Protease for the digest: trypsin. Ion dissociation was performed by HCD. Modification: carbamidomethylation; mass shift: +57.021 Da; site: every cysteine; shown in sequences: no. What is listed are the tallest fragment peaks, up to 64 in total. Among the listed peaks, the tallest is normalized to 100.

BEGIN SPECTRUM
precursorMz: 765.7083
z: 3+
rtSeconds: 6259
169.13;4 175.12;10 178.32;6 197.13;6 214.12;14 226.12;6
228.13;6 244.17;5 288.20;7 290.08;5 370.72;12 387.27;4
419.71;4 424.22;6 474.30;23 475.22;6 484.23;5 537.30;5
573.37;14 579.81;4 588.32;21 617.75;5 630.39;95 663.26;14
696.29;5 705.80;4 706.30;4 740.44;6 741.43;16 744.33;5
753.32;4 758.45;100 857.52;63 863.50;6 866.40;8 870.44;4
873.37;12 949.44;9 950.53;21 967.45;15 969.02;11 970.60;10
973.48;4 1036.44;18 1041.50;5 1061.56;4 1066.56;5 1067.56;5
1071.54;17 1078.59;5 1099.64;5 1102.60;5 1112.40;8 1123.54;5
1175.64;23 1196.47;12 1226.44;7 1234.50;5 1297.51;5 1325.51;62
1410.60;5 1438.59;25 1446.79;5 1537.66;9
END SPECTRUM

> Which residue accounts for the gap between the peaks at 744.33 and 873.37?
For a gap of 129.04, the match is glutamate (E), with residue mass 129.04.

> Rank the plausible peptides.
VNYTEHEYCEIVQGVSVLR (confidence 0.99)

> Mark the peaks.
175.12 = y1, 214.12 = b2, 228.13 = int(VQ), 288.20 = y2, 290.08 = int(CE), 370.72 = y7-H2O++, 387.27 = y3, 474.30 = y4, 573.37 = y5, 630.39 = y6, 663.26 = b10++, 740.44 = y7-H2O, 741.43 = y7-NH3, 744.33 = b6, 758.45 = y7, 857.52 = y8, 873.37 = b7, 970.60 = y9, 1036.44 = b8, 1041.50 = y17++, 1099.64 = y10, 1196.47 = b9, 1297.51 = a10, 1325.51 = b10, 1410.60 = a11, 1438.59 = b11, 1537.66 = b12